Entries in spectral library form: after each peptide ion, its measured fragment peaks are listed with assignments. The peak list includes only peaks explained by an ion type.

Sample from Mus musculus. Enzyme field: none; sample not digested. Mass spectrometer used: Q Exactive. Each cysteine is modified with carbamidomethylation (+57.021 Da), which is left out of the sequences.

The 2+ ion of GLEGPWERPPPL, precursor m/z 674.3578
102.055	235	immonium E
143.118	877	a2
155.082	85	int. GP
171.113	546	b2
187.072	87	int. EG
229.154	245	y2
284.139	70	int. PW
326.208	200	y3
423.260	646	y4
496.273	468	y8++
579.359	162	y5
708.404	225	y6
894.477	314	y7
925.450	363	b8
991.537	588	y8
1048.552	999	y9
Confidence: confident